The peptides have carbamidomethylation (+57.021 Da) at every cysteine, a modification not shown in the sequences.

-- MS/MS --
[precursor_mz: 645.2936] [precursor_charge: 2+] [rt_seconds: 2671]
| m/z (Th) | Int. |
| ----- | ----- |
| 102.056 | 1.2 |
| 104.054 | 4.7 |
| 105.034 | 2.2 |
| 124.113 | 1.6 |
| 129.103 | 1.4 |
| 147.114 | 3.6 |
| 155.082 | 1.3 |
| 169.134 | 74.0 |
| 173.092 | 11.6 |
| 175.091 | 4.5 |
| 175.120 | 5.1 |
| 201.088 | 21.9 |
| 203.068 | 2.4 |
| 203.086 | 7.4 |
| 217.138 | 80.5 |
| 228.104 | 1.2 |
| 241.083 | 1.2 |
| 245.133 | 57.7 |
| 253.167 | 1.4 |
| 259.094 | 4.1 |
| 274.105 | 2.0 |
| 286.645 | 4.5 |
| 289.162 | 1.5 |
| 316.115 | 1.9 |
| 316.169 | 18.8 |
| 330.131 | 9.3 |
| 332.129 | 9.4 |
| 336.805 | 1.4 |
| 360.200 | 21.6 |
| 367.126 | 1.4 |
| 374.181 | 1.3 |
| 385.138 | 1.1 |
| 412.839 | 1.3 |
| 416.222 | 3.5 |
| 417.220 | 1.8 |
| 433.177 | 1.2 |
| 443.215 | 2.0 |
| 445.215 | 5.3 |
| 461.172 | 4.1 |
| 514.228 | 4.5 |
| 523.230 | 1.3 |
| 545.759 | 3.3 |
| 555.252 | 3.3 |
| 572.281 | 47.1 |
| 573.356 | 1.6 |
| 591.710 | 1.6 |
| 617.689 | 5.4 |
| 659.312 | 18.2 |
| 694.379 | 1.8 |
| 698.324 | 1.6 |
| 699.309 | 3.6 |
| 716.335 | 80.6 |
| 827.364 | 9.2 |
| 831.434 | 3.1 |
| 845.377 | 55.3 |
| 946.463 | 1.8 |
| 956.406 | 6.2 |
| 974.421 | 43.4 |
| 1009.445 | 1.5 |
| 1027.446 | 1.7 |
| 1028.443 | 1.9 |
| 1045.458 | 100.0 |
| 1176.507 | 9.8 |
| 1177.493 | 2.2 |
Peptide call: LMAEEGSPDANR (confident)
PTMs: none
Monoisotopic mass: 1288.5718 Da
Share of listed intensity explained: 84%
Observed mass: 1288.573 Da
Residues whose order the peaks leave open: P8-D9
Ion assignments:
  1045.458 y10
  716.335 y7
  217.138 a2
  245.133 b2
  845.377 y8
  572.281 y5
  974.421 y9
  201.088 internal AE
  360.200 y3
  316.169 b3
  659.312 y6
  173.092 internal AE-CO
  1176.507 y11
  332.129 internal MAE
  330.131 internal AEE
  827.364 y8-H2O
  203.086 internal MA
  956.406 y9-H2O
  445.215 b4
  175.120 y1
  104.054 imm M
  175.091 internal MA-CO
  514.228 y10-H2O^2
  259.094 internal EE
  461.172 internal MAEE
  699.309 y7-NH3
  555.252 y5-NH3
  274.105 internal EGS
  316.115 internal EEG
  1028.443 y10-H2O M+1
  417.220 a4
  1027.446 y10-H2O
  698.324 y7-H2O
  289.162 y2
  523.230 y10^2
  102.056 imm E
  241.083 internal EE-H2O

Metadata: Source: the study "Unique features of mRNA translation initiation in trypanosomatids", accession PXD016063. The study's record names Leishmania tarentolae and Trypanosoma cruzi strain CL Brener. The study determines the cryo-EM structure of the 43S pre-initiation complex from Trypanosoma cruzi and compares features with mammals. Mass spectrometry identified the protein composition of purified initiation complexes, including a kinetoplastid-specific DDX60-like helicase. Proteins precipitated with ammonium acetate in methanol, trypsin digested, analysed by nanoLC-MS/MS on a Q Exactive Plus with EASY-nLC 1000. Enzyme used for proteolysis: trypsin.